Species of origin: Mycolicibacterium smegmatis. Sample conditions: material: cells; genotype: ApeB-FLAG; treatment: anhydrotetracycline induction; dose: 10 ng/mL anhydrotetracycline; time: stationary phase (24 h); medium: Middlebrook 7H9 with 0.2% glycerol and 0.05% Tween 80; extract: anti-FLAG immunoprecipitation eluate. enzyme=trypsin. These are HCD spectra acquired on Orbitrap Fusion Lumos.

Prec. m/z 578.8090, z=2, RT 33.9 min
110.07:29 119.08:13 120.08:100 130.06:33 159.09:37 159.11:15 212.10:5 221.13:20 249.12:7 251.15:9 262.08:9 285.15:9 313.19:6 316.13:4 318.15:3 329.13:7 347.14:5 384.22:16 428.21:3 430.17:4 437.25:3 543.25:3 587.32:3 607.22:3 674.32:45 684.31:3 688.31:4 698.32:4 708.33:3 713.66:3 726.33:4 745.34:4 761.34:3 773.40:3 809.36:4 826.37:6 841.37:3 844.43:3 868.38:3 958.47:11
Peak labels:
mz,ion
674.32,y_5
773.40,y_6 +V
844.43,y_7 +A
958.47,y_8 +N
313.19,b_3 +VVN
384.22,b_4 +A
285.15,internal VNA
159.09,imm(W)
Match: VVNAVPWTDR
Certainty: 90%
Mods: none
Chemical formula: C52H81N15O15
Precursor mass error: -0.2 ppm
Explained intensity: 29%
Bonds covered: 4 of 9
Protein match: Monooxygenase (MSMEG_1980, A0QTV6)
Taxon: Mycolicibacterium smegmatis